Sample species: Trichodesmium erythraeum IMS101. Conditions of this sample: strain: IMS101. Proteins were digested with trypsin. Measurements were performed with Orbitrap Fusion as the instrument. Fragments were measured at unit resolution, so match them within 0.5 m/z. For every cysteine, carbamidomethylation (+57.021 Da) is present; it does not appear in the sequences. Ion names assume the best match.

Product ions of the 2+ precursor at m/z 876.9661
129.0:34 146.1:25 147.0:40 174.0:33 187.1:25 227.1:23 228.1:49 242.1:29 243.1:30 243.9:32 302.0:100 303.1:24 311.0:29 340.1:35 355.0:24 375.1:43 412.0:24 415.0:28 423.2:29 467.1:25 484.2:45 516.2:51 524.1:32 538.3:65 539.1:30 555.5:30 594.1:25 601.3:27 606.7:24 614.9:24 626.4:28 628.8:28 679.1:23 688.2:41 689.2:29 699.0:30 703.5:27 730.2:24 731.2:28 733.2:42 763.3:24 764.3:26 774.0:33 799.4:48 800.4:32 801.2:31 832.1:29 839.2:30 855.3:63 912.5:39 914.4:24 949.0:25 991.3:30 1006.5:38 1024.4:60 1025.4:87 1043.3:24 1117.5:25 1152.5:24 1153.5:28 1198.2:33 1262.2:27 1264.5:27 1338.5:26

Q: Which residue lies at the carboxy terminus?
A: Lysine (K).

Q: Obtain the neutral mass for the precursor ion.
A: Using (m/z − 1.00728) × 2, the mass is 1751.918 Da.

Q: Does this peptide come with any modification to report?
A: Yes, modified as follows: acetylation on the N-terminus.

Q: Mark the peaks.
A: 302.0 -> b2+; 538.3 -> y4+; 1024.4 -> y8+; 484.2 -> b4-H2O+; 375.1 -> y3+; 147.0 -> y1+; 129.0 -> y1-H2O+; 174.0 -> b1+; 415.0 -> b3+; 626.4 -> y10++; 601.3 -> b5+; 1338.5 -> y11+; 146.1 -> a1+; 1152.5 -> y9+

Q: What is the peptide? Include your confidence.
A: [Acetyl]-MQISVKPEIFYLDK (99%)

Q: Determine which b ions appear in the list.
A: b1, b2, b3 and b5.

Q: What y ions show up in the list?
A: y1, y3, y4, y8, y9, y10 and y11.

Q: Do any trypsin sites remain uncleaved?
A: Zero missed sites.